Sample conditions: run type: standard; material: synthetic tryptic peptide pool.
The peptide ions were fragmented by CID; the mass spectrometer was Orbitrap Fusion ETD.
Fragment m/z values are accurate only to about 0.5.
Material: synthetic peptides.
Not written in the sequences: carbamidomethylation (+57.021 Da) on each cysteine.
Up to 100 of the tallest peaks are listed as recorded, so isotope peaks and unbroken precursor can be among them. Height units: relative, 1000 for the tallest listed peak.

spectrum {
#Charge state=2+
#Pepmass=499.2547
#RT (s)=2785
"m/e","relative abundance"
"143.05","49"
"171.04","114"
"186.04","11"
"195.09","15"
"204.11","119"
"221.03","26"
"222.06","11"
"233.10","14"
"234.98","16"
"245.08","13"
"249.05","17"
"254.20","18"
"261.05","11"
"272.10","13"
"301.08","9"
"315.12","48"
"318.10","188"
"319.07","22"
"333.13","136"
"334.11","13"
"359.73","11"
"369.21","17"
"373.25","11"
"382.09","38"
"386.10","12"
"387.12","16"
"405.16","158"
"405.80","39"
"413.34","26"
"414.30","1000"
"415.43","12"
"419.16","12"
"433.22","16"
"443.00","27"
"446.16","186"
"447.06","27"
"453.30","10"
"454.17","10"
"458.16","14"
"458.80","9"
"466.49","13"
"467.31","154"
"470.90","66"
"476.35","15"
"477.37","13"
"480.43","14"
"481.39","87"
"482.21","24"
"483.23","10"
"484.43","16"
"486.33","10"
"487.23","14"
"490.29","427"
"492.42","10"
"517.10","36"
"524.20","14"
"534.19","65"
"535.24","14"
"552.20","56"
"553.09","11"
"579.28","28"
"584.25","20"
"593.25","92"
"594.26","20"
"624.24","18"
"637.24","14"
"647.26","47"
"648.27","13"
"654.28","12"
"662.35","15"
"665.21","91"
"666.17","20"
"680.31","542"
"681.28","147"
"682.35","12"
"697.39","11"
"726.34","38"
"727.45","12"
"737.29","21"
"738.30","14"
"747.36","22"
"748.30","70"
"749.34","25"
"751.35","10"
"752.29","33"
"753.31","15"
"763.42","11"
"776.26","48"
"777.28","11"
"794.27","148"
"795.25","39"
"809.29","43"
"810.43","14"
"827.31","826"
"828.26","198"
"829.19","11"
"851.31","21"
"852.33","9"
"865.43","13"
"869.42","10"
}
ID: GIM(+15.99)SFLEGK (99%)
Theoretical neutral mass: 996.4950 Da
Error: -0.2 ppm
Intensity explained: 78%
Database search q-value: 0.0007
Peak assignments: 143.05 -> a2, 171.04 -> b2, 204.11 -> y2, 315.12 -> y3-H2O, 318.10 -> b3, 333.13 -> y3, 405.16 -> b4, 414.30 -> y7²⁺, 446.16 -> y4, 447.06 -> y4 iso1, 490.29 -> parent-H2O²⁺, 534.19 -> b5-H2O, 535.24 -> b5-H2O iso1, 552.20 -> b5, 553.09 -> b5 iso1, 593.25 -> y5, 594.26 -> y5 iso1, 647.26 -> b6-H2O, 648.27 -> b6-H2O iso1, 665.21 -> b6, 666.17 -> b6 iso1, 680.31 -> y6, 681.28 -> y6 iso1, 776.26 -> b7-H2O, 777.28 -> b7-H2O iso1, 794.27 -> b7, 795.25 -> b7 iso1, 809.29 -> y7-H2O, 810.43 -> y7-H2O iso1, 827.31 -> y7, 828.26 -> y7 iso1, 851.31 -> b8, 852.33 -> b8 iso1